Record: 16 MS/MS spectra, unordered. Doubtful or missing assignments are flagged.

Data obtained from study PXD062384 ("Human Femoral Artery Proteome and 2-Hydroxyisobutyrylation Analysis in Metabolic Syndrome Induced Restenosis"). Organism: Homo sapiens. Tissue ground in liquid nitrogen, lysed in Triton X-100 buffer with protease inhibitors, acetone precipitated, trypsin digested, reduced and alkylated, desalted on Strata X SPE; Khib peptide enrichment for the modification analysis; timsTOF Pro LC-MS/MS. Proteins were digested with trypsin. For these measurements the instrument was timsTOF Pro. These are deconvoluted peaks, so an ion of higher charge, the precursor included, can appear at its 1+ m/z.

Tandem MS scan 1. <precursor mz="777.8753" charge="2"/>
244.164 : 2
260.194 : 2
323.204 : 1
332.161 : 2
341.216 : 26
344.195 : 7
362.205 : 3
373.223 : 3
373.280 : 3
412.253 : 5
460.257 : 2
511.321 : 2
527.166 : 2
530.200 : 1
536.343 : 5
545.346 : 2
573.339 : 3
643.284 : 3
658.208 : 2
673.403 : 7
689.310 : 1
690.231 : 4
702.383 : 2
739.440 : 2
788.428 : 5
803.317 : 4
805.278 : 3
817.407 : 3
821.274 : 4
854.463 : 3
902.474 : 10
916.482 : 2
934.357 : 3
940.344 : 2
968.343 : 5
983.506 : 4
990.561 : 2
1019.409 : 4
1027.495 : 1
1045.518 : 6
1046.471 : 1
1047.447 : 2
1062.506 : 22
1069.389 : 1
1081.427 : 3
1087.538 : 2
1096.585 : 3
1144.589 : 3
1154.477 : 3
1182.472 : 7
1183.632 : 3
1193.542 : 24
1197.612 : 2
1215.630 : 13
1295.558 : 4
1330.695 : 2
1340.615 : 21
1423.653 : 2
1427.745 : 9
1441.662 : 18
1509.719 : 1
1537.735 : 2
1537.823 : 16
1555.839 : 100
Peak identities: 260.19: y2 +LK | 373.28: y3 +I | 536.34: y4 +Y | 673.40: y5 +H | 788.43: y6 +D | 902.47: y7 +N | 1062.51: y8 +C(cam) | 1193.54: y9 +M | 1340.62: y10 +F | 1441.66: y11 +T | 362.21: b3 +ITF | 1019.41: b8 | 1182.47: b9 +Y | 1295.56: b10 +I | 1423.65: y11-18 | 344.20: b3-18 | 1154.48: a9 | 527.17: internal C(cam)NDH | 530.20: internal NDHY
Peptide candidates:
1. ITFMC(cam)NDHYILK	secure, 99%
Modified residues: carbamidomethylation on C5
Chemical formula: C70H107N17O19S2
Protein match: C4b-binding protein beta chain (C4BPB, P20851)
Neutral mass: 1553.736 Da

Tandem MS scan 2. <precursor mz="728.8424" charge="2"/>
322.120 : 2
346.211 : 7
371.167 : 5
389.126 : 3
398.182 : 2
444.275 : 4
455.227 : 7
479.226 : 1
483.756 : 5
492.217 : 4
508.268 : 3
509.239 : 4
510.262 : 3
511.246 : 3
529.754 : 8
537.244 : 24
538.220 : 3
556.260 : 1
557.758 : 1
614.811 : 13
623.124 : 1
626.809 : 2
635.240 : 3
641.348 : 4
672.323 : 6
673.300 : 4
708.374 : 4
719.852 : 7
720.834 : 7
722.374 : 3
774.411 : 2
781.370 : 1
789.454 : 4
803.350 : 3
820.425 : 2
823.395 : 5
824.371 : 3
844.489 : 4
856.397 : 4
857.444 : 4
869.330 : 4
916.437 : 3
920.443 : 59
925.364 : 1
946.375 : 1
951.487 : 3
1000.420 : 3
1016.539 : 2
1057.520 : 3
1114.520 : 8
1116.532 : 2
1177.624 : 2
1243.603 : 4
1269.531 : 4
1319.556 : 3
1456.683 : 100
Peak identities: 823.40: y6 | 920.44: y7 +P | 1057.52: y8 +H | 1114.52: y9 +G | 557.76: y9^2+ | 537.24: b5 | 781.37: b7 +PF | 1456.68: parent | 389.13: internal C(cam)NN
Peptide candidates:
1. NDLGHPFC(cam)NNLR	probable, 90%
Modified residues: carbamidomethylation on C8
Chemical formula: C61H93N21O19S
Protein match: Glycogen debranching enzyme (AGL, P35573)
Neutral mass: 1455.670 Da

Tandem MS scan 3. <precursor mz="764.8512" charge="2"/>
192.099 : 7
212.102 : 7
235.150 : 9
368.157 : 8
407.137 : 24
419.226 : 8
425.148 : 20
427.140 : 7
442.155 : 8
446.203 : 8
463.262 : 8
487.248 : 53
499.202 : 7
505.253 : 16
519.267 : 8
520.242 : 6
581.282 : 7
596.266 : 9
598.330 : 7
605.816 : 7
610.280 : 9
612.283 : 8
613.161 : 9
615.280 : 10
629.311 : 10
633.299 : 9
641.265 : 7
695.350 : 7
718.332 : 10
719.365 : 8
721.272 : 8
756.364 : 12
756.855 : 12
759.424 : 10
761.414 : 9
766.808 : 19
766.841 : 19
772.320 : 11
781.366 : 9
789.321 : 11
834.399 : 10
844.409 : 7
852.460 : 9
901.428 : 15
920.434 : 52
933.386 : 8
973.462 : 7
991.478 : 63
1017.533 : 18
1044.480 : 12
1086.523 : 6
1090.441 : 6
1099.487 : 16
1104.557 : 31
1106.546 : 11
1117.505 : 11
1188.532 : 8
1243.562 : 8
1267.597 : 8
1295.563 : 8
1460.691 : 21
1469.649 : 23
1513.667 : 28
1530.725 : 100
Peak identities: 519.27: y5 | 719.37: y7 +EA | 920.43: y9 +SN | 991.48: y10 +A | 1104.56: y11 +I | 425.15: b3 +YTC(cam) | 1295.56: b12 | 973.46: y10-18 | 1086.52: y11-18 | 407.14: b3-18
Peptide candidates:
1. YTC(cam)IASNEAGEVSK	probable, 90%
Modified residues: carbamidomethylation on C3
Chemical formula: C63H101N17O25S
Protein match: Hemicentin-1 (HMCN1, Q96RW7)
Neutral mass: 1527.688 Da

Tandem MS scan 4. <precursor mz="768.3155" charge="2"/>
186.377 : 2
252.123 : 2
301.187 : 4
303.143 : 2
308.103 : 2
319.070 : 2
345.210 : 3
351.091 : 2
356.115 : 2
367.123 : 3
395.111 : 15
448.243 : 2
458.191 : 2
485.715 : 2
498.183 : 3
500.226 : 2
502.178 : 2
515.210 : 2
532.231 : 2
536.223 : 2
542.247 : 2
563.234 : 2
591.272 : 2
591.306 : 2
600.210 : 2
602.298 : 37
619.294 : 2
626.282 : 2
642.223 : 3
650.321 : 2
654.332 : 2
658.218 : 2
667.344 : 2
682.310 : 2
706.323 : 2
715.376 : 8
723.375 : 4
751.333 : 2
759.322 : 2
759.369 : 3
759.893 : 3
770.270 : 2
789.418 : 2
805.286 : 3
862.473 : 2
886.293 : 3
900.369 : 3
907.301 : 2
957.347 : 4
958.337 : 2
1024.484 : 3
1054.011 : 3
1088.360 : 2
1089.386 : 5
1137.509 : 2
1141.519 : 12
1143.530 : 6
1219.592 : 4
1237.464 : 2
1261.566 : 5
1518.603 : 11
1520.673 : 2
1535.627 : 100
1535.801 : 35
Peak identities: 619.29: y5 | 1141.52: y9 | 395.11: b3 +C(cam)SM(ox) | 759.32: parent-18^2+ | 1535.63: parent
Peptide candidates:
1. C(cam)SM(ox)C(cam)KYASVEER	uncertain, 60%
Neutral mass: 1534.616 Da

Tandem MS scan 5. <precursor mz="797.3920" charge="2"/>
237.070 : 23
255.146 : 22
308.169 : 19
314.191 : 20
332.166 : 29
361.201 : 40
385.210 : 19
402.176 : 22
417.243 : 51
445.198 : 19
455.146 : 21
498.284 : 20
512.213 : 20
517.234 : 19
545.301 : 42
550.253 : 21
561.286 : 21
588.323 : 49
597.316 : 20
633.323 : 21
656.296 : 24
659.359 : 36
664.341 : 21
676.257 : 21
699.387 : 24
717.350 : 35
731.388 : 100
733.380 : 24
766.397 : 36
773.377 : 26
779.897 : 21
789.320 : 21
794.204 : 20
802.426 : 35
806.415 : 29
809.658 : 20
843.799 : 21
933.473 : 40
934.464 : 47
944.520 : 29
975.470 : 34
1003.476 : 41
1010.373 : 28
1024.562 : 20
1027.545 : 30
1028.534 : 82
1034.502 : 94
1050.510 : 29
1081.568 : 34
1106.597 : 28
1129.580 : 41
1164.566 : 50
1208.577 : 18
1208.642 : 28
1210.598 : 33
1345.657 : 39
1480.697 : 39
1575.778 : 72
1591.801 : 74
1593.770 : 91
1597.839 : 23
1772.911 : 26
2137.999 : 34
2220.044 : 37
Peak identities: 417.24: y3 +EIR | 545.30: y4 +Q | 731.39: y5 +W | 802.43: y6 +A | 933.47: y7 +M | 1034.50: y8 +T | 1480.70: y12
Peptide candidates:
1. LLGM(ox)ETMAWQEIR	probable, 95%
Modified residues: oxidation on M4
Chemical formula: C69H112N18O21S2
Protein match: Complement C2 (C2, P06681)
Neutral mass: 1592.769 Da

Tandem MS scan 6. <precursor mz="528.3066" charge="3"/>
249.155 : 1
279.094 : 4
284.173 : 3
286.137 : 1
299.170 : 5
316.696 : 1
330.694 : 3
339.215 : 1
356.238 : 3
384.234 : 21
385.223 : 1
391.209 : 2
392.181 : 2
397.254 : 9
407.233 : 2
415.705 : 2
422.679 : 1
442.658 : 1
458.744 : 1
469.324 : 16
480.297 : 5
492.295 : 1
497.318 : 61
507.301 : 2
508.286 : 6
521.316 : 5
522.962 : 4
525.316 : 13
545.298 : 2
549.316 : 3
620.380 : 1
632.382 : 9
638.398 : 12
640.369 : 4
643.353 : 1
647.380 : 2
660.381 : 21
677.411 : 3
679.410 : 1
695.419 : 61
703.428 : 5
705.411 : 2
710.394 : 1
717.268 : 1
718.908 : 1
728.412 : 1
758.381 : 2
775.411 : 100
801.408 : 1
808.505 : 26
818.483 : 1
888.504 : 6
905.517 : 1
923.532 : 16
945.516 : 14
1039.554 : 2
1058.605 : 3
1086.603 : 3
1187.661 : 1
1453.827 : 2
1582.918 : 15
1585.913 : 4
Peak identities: 284.17: y2 +HK | 397.25: y3 +I | 525.32: y4 +Q | 638.40: y5 +L | 695.42: y6 +G | 808.51: y7 +L | 923.53: y8 +D | 1086.60: y9 +Y | 384.23: b3 +RVQ | 497.32: b4 +L | 660.38: b5 +Y | 330.69: b5^2+ | 775.41: b6 +D | 888.50: b7 +L | 945.52: b8 +G | 1058.61: b9 +L | 718.91: b12^2+ +QIH | 507.30: y4-18 | 508.29: y4-17 | 905.52: y8-18 | 480.30: b4-17 | 643.35: b5-17 | 758.38: b6-17 | 710.39: b12-17^2+ | 356.24: a3 | 469.32: a4 | 1582.92: parent | 299.17: internal GLQ | 392.18: internal LYD | 492.30: internal LQIH
Peptide candidates:
1. RVQLYDLGLQIHK	secure, 99%
Modified residues: none
Chemical formula: C72H119N21O19
Protein match: Lipopolysaccharide-binding protein (LBP, P18428)
Neutral mass: 1581.898 Da

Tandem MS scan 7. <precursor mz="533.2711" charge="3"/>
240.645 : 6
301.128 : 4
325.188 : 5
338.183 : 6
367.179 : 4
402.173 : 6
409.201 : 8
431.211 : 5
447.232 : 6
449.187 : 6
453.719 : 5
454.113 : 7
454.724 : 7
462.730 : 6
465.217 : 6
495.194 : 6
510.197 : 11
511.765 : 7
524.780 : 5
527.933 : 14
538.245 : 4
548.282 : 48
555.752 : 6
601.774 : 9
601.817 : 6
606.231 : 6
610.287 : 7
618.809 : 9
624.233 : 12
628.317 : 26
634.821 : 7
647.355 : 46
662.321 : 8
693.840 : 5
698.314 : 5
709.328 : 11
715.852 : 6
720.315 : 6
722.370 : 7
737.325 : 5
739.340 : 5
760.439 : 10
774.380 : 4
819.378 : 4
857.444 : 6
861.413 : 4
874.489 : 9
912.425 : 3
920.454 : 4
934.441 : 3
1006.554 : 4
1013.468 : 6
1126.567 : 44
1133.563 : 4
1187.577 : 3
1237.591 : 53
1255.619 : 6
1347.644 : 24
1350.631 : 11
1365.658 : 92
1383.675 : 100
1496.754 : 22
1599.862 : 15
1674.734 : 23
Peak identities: 447.23: y3 +HYK | 548.28: y4 +T | 647.36: y5 +V | 760.44: y6 +I | 874.49: y7 +N | 1126.57: y9 +HD | 1383.68: y11 +EQ | 1496.75: y12 +L | 857.44: y7-17 | 1237.59: y10-17 | 618.81: y10-18^2+ | 1365.66: y11-18 | 934.44: b8-17 | 1133.56: b10-18 | 301.13: internal HY | 338.18: internal VTH | 495.19: internal QHDN | 510.20: internal EQHD
Peptide candidates:
1. TLEQHDNIVTHYK	secure, 98%
Modified residues: none
Chemical formula: C70H108N20O23
Protein match: General vesicular transport factor p115 (USO1, O60763)
Neutral mass: 1596.791 Da

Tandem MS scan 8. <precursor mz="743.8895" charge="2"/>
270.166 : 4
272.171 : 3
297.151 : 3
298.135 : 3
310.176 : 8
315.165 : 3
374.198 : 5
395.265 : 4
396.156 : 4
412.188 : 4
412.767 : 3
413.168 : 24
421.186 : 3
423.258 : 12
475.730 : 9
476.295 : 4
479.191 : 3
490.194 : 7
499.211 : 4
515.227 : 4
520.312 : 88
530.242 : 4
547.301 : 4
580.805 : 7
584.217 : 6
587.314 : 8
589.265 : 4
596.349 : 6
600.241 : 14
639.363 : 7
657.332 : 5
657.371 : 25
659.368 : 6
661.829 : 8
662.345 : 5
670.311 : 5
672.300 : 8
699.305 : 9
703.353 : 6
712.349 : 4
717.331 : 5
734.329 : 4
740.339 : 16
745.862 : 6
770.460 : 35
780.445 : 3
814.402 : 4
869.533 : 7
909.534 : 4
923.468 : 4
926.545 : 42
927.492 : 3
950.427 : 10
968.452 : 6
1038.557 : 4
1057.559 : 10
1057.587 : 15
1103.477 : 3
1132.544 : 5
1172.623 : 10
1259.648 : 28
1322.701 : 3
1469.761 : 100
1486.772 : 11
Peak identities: 310.18: y2 +YK | 423.26: y3 +L | 520.31: y4 +P | 657.37: y5 +H | 770.46: y6 +I | 869.53: y7 +V | 926.55: y8 +G | 1057.59: y9 +M | 1172.62: y10 +D | 1259.65: y11 +S | 315.17: b3 +QVS | 717.33: b7 | 909.53: y8-17 | 297.15: b3-18 | 298.14: b3-17 | 412.19: b4-18 | 413.17: b4-17 | 600.24: b6-18 | 699.31: b7-18 | 950.43: b9-17 | 475.73: b9-17^2+ | 661.83: b12-18^2+ | 1486.77: parent
Peptide candidates:
1. QVSDMGVIHPLYK	secure, 99%
Modified residues: none
Chemical formula: C67H107N17O19S
Protein match: Beta-sarcoglycan (SGCB, Q16585)
Neutral mass: 1485.764 Da

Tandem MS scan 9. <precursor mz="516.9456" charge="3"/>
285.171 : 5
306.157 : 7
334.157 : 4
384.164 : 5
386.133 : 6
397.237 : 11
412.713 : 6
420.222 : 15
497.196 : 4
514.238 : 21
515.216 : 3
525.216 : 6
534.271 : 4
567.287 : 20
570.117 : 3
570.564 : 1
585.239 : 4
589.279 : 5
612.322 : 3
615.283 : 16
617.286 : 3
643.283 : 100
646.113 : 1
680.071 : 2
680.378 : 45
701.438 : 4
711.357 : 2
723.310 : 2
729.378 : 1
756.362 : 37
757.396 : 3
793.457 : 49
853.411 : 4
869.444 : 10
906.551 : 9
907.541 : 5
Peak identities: 420.22: y3 +WSK | 567.29: y4 +F | 680.38: y5 +I | 793.46: y6 +L | 397.24: y6^2+ | 906.55: y7 +I | 285.17: b2 +RQ | 514.24: b4 +DN | 643.28: b5 +E | 756.36: b6 +I | 869.44: b7 +L | 615.28: a5 | 334.16: internal FW | 534.27: internal IFWS
Peptide candidates:
1. RQDNEILIFWSK	secure, 99%
Modified residues: none
Chemical formula: C71H109N19O20
Protein match: C-reactive protein (CRP, P02741)
Neutral mass: 1547.815 Da

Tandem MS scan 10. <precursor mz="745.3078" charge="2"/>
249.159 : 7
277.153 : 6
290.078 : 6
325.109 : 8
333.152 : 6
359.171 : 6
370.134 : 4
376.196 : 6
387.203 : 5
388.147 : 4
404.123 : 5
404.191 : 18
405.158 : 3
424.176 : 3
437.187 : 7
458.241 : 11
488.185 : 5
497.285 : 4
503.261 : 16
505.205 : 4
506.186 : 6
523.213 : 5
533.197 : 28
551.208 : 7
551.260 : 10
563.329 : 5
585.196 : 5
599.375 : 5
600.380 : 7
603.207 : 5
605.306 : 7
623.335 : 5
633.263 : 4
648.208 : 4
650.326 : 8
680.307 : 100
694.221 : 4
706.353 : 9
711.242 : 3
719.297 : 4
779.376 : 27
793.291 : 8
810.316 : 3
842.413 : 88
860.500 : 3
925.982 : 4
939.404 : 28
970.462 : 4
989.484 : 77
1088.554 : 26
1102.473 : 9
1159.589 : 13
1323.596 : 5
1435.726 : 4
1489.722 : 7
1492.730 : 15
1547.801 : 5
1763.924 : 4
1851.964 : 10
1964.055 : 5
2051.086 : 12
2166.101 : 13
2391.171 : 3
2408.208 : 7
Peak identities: 680.31: y5 | 779.38: y6 +V | 939.40: y7 +C(cam) | 1102.47: y8 +Y | 388.15: b4 | 551.21: b5 +Y | 711.24: b6 +C(cam) | 810.32: b7 +V | 370.13: b4-18 | 533.20: b5-18 | 694.22: b6-17 | 793.29: b7-17 | 523.21: a5 | 405.16: internal PC(cam)F
Peptide candidates:
1. ESGNYC(cam)VPC(cam)FEK	probable, 90%
Modified residues: carbamidomethylation on C6 and carbamidomethylation on C9
Chemical formula: C63H92N16O22S2
Protein match: Four and a half LIM domains protein 5 (FHL5, Q5TD97)
Neutral mass: 1488.601 Da

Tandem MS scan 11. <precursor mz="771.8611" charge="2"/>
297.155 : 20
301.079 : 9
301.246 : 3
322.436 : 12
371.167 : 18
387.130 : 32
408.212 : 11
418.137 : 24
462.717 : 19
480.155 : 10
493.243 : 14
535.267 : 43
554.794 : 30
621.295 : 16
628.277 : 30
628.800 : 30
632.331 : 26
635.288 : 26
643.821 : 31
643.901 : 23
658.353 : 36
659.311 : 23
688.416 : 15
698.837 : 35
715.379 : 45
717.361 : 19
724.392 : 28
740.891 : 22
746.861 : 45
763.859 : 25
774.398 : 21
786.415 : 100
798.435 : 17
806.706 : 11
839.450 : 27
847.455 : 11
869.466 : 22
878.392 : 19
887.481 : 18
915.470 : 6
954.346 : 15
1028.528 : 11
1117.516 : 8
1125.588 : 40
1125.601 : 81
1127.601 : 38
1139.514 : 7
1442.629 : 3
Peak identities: 408.21: y4 | 658.35: y6 +LH | 715.38: y7 +G | 786.42: y8 +A | 915.47: y9 +E | 1028.53: y10 +L | 1125.59: y11 +P | 418.14: b3 +EQC(cam) | 628.28: b5 +PL | 554.79: y11-17^2+ | 698.84: y13-17^2+ | 1117.52: b10-18
Peptide candidates:
1. EQC(cam)PLEAGLHSSSK	secure, 99%
Modified residues: carbamidomethylation on C3
Chemical formula: C63H103N19O24S
Protein match: Supervillin (SVIL, O95425)
Neutral mass: 1541.708 Da

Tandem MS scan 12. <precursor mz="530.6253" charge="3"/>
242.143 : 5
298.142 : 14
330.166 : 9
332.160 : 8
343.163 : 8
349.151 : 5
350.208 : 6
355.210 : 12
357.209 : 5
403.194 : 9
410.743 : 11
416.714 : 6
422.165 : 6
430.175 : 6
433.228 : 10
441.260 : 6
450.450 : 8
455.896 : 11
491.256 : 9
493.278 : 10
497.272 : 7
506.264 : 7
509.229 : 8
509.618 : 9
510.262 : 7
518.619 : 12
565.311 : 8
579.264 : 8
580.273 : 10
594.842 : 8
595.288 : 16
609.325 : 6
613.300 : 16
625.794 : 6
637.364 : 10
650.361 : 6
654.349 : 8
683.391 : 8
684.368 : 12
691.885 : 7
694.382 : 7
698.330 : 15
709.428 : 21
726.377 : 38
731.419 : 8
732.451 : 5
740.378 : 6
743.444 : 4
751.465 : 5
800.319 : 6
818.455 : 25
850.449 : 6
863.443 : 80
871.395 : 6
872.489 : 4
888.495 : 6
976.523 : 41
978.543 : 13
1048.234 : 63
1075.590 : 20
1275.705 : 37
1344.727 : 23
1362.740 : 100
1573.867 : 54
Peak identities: 355.21: y3 +AHK | 613.30: y5 +EE | 726.38: y6 +I | 863.44: y7 +H | 976.52: y8 +L | 1075.59: y9 +V | 594.84: y10^2+ +L | 1275.71: y11 +S | 1362.74: y12 +S | 595.29: y5-18 | 1344.73: y12-18 | 298.14: b3-17 | 497.27: b5-18 | 709.43: b7-18 | 609.33: b11-18^2+ | 493.28: internal LHIE
Peptide candidates:
1. QVSSLVLHIEEAHK	secure, 99%
Modified residues: none
Chemical formula: C70H116N20O22
Protein match: Ras GTPase-activating protein 1 (RASA1, P20936)
Neutral mass: 1588.854 Da

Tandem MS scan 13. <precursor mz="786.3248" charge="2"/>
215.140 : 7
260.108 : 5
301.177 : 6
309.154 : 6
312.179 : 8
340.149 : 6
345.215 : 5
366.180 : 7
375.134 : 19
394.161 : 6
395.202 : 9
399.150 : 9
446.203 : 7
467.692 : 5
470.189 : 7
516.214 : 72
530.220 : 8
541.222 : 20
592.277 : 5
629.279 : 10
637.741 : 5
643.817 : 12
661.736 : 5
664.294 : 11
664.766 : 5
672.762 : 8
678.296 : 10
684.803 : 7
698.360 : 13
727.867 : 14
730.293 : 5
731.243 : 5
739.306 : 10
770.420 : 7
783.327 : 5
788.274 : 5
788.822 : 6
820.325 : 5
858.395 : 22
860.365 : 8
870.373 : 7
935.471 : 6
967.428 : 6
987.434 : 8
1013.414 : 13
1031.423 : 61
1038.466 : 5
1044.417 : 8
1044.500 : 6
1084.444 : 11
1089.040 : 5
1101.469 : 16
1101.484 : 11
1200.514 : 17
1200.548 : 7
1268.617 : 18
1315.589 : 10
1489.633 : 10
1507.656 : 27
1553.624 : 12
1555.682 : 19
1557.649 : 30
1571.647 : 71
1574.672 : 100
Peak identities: 467.69: y7^2+ | 1031.42: y8 +P | 516.21: y8^2+ | 664.29: y12^2+ | 470.19: b5 | 541.22: b6 +A | 870.37: y7-64 | 967.43: y8-64 | 1013.41: y8-18 | 1038.47: y9-64 | 1084.44: y9-18 | 1571.65: parent
Peptide candidates:
1. DEAGPAPPC(cam)MM(ox)HSR	uncertain, 45%
2. DEAGPAPPC(cam)M(ox)MHSR	uncertain, 40%
Same sequence; the site is what is uncertain.
Protein match: Tubulointerstitial nephritis antigen-like (TINAGL1, Q9GZM7)
Neutral mass: 1570.635 Da

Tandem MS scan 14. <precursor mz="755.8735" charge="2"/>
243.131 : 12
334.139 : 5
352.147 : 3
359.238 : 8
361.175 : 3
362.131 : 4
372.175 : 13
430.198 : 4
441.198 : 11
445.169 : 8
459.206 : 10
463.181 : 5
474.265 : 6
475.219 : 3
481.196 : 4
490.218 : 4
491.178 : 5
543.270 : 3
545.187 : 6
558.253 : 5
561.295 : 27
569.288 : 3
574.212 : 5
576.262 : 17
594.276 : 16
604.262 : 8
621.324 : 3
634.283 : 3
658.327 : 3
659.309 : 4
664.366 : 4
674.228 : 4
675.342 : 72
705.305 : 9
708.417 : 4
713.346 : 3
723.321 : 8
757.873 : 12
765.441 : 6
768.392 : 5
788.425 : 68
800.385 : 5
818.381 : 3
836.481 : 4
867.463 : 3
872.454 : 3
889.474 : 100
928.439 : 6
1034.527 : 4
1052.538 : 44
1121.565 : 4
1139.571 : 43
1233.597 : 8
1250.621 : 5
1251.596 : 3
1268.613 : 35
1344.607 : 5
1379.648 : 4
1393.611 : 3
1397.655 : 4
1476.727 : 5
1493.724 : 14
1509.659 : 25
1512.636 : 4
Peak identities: 359.24: y3 +LAR | 474.27: y4 +D | 561.30: y5 +S | 675.34: y6 +N | 788.43: y7 +L | 889.47: y8 +T | 1052.54: y9 +Y | 1139.57: y10 +S | 1268.61: y11 +E | 1397.66: y12 +E | 243.13: b2 +LE | 372.18: b3 +E | 459.21: b4 +S | 723.32: b6 +YT | 658.33: y6-17 | 872.45: y8-17 | 1034.53: y9-18 | 1121.57: y10-18 | 1250.62: y11-18 | 1251.60: y11-17 | 1379.65: y12-18 | 441.20: b4-18 | 604.26: b5-18 | 705.31: b6-18 | 818.38: b7-18 | 334.14: internal SYT-18 | 352.15: internal SYT | 481.20: internal ESYT
Peptide candidates:
1. LEESYTLNSDLAR	secure, 99%
Modified residues: none
Chemical formula: C64H103N17O25
Protein match: Leukocyte elastase inhibitor (SERPINB1, P30740)
Neutral mass: 1509.732 Da

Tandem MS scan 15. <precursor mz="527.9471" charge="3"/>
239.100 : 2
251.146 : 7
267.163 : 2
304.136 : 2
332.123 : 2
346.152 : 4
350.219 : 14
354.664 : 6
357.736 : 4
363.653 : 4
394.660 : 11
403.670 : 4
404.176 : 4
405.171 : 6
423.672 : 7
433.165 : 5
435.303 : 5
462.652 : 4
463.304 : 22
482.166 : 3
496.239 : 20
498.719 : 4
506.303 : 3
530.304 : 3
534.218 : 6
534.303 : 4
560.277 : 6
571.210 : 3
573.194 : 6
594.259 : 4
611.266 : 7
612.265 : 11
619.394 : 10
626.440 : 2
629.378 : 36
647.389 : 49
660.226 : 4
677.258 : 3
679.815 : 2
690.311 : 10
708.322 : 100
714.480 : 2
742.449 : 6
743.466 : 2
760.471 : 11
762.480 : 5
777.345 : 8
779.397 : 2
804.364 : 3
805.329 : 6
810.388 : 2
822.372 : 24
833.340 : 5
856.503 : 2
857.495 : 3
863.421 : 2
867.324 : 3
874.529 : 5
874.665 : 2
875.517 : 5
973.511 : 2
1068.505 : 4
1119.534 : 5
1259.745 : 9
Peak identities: 496.24: y4 | 611.27: y5 +D | 708.32: y6 +P | 354.66: y6^2+ | 822.37: y7 +N | 1119.53: y10 +PSL | 560.28: y10^2+ | 350.22: b3 +IHV | 463.30: b4 +L | 647.39: b6 +PS | 760.47: b7 +L | 690.31: y6-18 | 346.15: y6-17^2+ | 804.36: y7-18 | 805.33: y7-17 | 629.38: b6-18 | 856.50: b8-18 | 857.50: b8-17 | 619.39: a6
Peptide candidates:
1. IHVLPSLNPDGYEK	secure, 99%
Modified residues: none
Chemical formula: C72H112N18O22
Protein match: Inactive carboxypeptidase-like protein X2 (CPXM2, Q8N436)
Neutral mass: 1580.819 Da

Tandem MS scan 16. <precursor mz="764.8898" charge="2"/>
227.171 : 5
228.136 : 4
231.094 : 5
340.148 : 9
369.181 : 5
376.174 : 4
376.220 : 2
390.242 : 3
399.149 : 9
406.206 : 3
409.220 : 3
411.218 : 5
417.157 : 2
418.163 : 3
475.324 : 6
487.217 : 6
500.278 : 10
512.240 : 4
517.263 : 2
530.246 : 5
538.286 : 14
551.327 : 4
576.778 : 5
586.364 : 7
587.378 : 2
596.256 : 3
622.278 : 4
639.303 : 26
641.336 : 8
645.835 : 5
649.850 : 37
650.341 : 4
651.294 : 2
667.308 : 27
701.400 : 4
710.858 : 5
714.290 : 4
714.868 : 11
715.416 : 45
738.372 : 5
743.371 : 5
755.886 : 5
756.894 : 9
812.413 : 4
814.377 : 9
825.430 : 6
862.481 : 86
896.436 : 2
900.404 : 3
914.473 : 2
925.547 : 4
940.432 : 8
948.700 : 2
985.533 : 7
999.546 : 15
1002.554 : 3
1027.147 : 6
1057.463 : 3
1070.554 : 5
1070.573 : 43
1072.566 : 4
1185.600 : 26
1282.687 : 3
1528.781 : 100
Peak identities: 586.36: y5 | 715.42: y6 +E | 862.48: y7 +F | 999.55: y8 +H | 500.28: y8^2+ | 1070.57: y9 +A | 1185.60: y10 +D | 649.85: y11^2+ +L | 231.09: b2 +TE | 530.25: b5 +LDA | 667.31: b6 +H | 814.38: b7 +F | 1057.46: b9 +EN | 641.34: y11-17^2+ | 512.24: b5-18 | 576.78: b10-18^2+ | 755.89: parent-18^2+ | 1528.78: parent | 228.14: internal NL
Peptide candidates:
1. TELDAHFENLLAR	secure, 99%
Modified residues: none
Chemical formula: C67H105N19O22
Protein match: Endophilin-B2 (SH3GLB2, Q9NR46)
Neutral mass: 1527.765 Da